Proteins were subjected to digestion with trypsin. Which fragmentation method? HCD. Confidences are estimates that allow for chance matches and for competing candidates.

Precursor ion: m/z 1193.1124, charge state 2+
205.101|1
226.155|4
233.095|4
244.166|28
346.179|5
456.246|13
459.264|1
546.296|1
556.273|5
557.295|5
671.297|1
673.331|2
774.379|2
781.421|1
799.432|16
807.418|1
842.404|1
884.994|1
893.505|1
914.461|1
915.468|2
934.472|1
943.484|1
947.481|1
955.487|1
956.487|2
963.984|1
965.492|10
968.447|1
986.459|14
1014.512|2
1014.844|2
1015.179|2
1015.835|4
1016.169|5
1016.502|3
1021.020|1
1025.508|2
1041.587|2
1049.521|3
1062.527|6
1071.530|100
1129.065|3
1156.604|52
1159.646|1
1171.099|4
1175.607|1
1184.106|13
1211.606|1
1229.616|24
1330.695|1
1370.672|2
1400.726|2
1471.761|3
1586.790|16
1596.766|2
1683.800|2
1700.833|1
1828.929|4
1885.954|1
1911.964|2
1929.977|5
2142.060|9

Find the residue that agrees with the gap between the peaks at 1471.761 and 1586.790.
Gap of 115.029 observed, consistent with residue mass 115.027 for aspartate (D).

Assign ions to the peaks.
y(2) +PK 244.166, y(4) +PD 456.246, y(5) +T 557.295, y(8) +GGK 799.432, y(9) +D 914.461, y(12) +PFA 1229.616, y(15)++ +RLD 807.418, y(18)++ +SPE 963.984, b(2) +TM 233.095, b(3) +I 346.179, b(4) +I 459.264, b(5) +S 546.296, b(10) 1156.604, b(12) +PF 1400.726, b(13) +A 1471.761, b(14) +D 1586.790, b(16) +GG 1700.833, b(17) +K 1828.929, b(18) +T 1929.977, b(18)++ 965.492, b(20) +PD 2142.060, b(20)++ 1071.530, y(2)-H2O 226.155, y(8)-H2O 781.421, y(12)-H2O 1211.606, b(16)-NH3 1683.800, b(16)-NH3++ 842.404, b(18)-H2O 1911.964, b(18)-H2O++ 956.487, b(20)-H2O++ 1062.527, a(2) 205.101, p-H2O++ 1184.106

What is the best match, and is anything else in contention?
TMIISPERLDPFADGGKTPDPK (near certain, 99%)